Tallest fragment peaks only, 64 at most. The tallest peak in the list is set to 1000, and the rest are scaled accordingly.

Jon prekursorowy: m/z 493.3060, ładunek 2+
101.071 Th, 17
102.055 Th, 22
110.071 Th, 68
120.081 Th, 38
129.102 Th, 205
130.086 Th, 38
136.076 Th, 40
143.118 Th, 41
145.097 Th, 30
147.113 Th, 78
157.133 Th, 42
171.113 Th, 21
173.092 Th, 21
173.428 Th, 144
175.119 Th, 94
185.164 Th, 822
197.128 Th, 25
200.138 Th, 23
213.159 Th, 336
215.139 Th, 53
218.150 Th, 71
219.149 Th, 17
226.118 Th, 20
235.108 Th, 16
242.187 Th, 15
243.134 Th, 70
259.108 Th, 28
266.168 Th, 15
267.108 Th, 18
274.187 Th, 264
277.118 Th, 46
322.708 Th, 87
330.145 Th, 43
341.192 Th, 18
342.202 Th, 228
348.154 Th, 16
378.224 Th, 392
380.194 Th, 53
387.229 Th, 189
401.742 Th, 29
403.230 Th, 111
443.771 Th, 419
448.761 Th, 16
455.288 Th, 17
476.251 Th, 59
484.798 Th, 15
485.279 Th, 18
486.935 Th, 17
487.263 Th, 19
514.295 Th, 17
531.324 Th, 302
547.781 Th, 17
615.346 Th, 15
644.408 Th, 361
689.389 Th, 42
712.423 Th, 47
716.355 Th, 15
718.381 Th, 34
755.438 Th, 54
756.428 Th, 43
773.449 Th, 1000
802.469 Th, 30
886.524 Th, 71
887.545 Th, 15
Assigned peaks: y1 175.119, y2 274.187, y3 403.230, y4 531.324, y4++ 266.168, y5 644.408, y5++ 322.708, y6 773.449, y6++ 387.229, y7++ 443.771, b2 213.159, b3 342.202, b4 455.288, b6 712.423, y4-NH3 514.295, y6-H2O 755.438, y6-NH3 756.428, y6-H2O++ 378.224, a2 185.164, int IE-CO 215.139, int IK 242.187, int IE 243.134, Imm-E 102.055
Interpretation: VIEIKEVR
Match confidence: 98%
Molecular formula: C44H80N12O13 | Calculated monoisotopic mass: 984.5968 Da | Mass error: +0.7 ppm | Share of listed intensity explained: 76% | Cleavages seen: 7 of 7 | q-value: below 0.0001 | Measured neutral mass: 984.597 Da | Order not shown by the fragments: none

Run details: Sample details: material: cell lysate; treatment: vehicle (DMSO); time: 4 h. Protease used: trypsin. The peptides were measured on Orbitrap Fusion.